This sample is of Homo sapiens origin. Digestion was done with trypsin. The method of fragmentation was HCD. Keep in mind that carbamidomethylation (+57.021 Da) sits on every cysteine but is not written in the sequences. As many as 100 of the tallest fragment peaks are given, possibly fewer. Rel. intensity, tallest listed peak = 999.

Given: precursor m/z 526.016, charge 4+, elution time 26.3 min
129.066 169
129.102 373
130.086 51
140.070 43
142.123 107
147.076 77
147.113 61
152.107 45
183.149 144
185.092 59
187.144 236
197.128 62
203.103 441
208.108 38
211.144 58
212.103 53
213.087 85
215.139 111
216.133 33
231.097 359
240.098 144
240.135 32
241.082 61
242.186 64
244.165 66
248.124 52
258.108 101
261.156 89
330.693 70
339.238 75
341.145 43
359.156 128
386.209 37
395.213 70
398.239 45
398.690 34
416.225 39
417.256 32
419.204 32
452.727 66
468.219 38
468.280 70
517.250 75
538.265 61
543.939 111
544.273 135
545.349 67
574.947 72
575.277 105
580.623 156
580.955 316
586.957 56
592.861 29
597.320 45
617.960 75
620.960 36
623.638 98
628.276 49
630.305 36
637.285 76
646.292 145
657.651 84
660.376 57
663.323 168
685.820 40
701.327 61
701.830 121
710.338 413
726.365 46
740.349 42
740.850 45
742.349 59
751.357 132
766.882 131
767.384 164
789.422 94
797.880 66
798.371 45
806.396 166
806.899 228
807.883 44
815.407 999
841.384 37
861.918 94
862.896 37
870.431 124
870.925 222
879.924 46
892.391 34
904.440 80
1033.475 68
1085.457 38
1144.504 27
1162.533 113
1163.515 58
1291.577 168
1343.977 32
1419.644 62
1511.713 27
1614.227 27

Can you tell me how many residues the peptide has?
Residue count: 17.

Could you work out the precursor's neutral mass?
Result 2100.035 Da; calc: (m/z − 1.00728) × 4.

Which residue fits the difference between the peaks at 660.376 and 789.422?
The gap comes to 129.046. The residue that fits is glutamate (E), residue mass 129.043.

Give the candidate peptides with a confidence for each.
ITEQPLKEEEDEDRKNK
Reliability: near certain, 99%
Could also be: none close

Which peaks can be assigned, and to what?
y1-18	129.10
y1-17	130.09
y1	147.11
int PL-28	183.15
a2	187.14
b2-18	197.13
int TE-28	203.10
int PL	211.14
int TE-18	213.09
b2	215.14
int TE	231.10
int EQ-18	240.10
int LK	242.19
int EQ	258.11
y2	261.16
y5^2+	330.69
int PLK	339.24
int TEQ-18	341.15
int TEQ	359.16
y6-18^2+	386.21
y6^2+	395.21
y7^2+	452.73
int PLKE	468.28
y8^2+	517.25
y13^3+	543.94
y13^3+ isotope	544.27
y4	545.35
int PLKEE	597.32
y10-18^2+	637.29
y10^2+	646.29
y5	660.38
y16^3+	663.32
y11-18^2+	701.33
y11-17^2+	701.83
y11^2+	710.34
int PLKEEE	726.37
y12^2+	766.88
y12^2+ isotope	767.38
y6	789.42
y13-18^2+	806.40
y13-17^2+	806.90
y13^2+	815.41
y14-18^2+	870.43
y14-17^2+	870.93
y7	904.44
y9	1162.53
y10	1291.58

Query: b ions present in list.
b2.

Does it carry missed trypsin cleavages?
Yes, 3; the enzyme did not cut after K7, R14 and K15.

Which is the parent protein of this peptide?
Ermin (ERMN, Q8TAM6), residues 134 to 150.

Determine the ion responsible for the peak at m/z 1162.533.
The signal at m/z 1162.533 corresponds to y9, namely the last 9 residues (EEDEDRKNK), charge 1+.